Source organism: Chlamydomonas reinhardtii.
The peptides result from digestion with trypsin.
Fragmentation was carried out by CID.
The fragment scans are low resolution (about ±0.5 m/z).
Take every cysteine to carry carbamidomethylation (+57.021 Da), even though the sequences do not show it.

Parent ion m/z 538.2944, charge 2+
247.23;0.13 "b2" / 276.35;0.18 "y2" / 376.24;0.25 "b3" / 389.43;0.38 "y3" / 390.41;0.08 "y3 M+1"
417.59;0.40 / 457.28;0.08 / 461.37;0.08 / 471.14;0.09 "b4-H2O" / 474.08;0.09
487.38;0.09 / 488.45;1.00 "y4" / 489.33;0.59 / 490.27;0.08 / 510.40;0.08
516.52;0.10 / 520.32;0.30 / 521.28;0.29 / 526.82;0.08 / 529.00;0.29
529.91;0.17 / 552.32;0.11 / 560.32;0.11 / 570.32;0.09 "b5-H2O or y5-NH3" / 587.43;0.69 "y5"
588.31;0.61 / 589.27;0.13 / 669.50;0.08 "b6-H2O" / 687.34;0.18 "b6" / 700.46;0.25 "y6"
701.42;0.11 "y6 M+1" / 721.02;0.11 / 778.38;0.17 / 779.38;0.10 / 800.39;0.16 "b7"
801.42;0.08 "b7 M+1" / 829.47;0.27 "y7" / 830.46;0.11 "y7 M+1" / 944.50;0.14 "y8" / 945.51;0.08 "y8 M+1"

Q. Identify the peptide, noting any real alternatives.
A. MDELVVLTR, 99%

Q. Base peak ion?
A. The ion observed at m/z 488.45 is y4. It represents the last 4 residues (VLTR), charge 1+.

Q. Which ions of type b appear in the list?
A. b2, b3, b6 and b7.

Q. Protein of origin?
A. Cilia- and flagella-associated protein 44 (CFAP44, A8J1V4), residues 1678 to 1686; number of other genes with the same peptide: 1.